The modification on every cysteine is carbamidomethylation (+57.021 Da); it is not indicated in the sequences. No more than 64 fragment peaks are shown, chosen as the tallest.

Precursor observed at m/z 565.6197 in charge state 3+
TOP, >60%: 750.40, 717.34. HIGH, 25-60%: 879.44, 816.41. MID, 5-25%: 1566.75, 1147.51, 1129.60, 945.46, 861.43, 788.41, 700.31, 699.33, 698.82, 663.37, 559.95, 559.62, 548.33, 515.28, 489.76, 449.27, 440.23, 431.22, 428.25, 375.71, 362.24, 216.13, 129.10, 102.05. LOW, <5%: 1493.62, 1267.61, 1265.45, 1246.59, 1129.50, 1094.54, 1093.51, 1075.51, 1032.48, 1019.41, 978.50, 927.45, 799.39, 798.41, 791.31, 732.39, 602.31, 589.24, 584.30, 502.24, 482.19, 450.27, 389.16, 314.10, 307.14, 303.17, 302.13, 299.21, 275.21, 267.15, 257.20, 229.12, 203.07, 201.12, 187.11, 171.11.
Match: KGIESSDVESDVSSKK (confident)
Modifications: none
Explained intensity: 93%
Backbone bonds with an ion: 13 of 15
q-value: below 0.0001
Marked peaks:
717.34 b7
750.40 y7
816.41 b8
879.44 y8
449.27 y4
861.43 y8-H2O
663.37 y6
1147.51 b11
1566.75 y15
548.33 y5
945.46 b9
700.31 b7-NH3
559.95 precursor-NH3 3+
129.10 y1-H2O
375.71 y7 2+
559.62 precursor-H2O 3+
102.05 immonium E
362.24 y3
699.33 b7-H2O
428.25 b4
515.28 b5
489.76 y9 2+
431.22 y8-H2O 2+
788.41 a8
440.23 y8 2+
216.13 y4-H2O 2+
698.82 y13 2+
229.12 VE internal
927.45 b9-H2O
732.39 y7-H2O
275.21 y2
978.50 y9
798.41 b8-H2O
602.31 b6
799.39 b8-NH3
303.17 SSK internal
584.30 b6-H2O
203.07 SD internal
299.21 b3
1129.50 b11-H2O
201.12 VE-CO internal
1267.61 y12
302.13 SDV internal
389.16 SSDV internal
1032.48 b10
1246.59 b12
1075.51 y10-H2O
171.11 GI internal

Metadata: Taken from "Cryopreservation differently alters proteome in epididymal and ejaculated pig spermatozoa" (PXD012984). Species sampled: Sus scrofa domesticus. The study compares the proteome of fresh and frozen-thawed boar spermatozoa taken from the cauda epididymis and from the ejaculate of the same boars, which differ in how well they survive freezing. Four sperm sources (fresh and frozen-thawed, epididymal and ejaculated) were quantified by SWATH with three technical replicates each. Sample conditions: material: spermatozoa. The peptides result from digestion with trypsin. Data were collected on TripleTOF 5600.